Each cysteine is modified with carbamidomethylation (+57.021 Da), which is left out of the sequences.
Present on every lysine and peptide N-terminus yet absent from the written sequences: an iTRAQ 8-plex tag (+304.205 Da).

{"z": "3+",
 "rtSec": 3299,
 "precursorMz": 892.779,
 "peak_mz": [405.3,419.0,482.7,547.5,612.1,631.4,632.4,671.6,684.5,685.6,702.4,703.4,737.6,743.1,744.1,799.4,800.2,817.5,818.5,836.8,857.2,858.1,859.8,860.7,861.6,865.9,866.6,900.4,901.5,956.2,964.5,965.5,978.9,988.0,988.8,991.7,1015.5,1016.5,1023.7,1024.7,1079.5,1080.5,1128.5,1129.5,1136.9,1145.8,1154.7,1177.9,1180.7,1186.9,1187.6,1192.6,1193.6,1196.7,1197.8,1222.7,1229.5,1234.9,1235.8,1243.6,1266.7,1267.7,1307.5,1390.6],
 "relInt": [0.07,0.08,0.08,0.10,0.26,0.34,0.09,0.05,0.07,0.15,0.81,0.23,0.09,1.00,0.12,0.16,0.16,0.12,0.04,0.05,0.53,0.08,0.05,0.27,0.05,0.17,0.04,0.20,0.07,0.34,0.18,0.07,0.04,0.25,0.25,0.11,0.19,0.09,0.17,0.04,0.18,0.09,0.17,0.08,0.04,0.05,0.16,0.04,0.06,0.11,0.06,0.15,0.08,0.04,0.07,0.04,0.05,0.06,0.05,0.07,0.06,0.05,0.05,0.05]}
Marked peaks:
mz,ion
405.3,y3
419.0,b2(2+)
547.5,b4(2+)
612.1,b5(2+)
631.4,y5
632.4,y5 isotope
684.5,y6-H2O
685.6,b6(2+)
702.4,y6
703.4,y6 isotope
737.6,b1
743.1,b7(2+)
799.4,y7-H2O or b8(2+)
817.5,y7
818.5,y7 isotope
836.8,b2
857.2,b9(2+) or y14(2+)
964.5,y8
965.5,y8 isotope
988.0,b11(2+)
1023.7,b12(2+)
1079.5,y9
1080.5,y9 isotope
1192.6,y10
1193.6,y10 isotope
1222.7,b5
1307.5,y11
Top hit: KVQEEFDIDM[Oxidation]DAPETER
Match probability: 0.99
Mods: oxidation on M10 | Calculated monoisotopic mass: 2675.3210 Da | Share of listed intensity explained: 60% | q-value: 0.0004 | Protein: Calmodulin regulator protein PCP4 (Pcp4, P63055) | Residues the ladder does not order: Q3-E4, P13-E14, T15-R17

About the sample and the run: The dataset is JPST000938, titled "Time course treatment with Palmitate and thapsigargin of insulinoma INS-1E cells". The sample was obtained from Rattus rattus. Recorded for this sample: material: INS-1E insulinoma cells; strain: INS-1E. The digesting enzyme was trypsin. The peptide ions were fragmented by CID; the mass spectrometer was LTQ Orbitrap Velos. Fragment masses are of low resolution, good to about 0.5 m/z.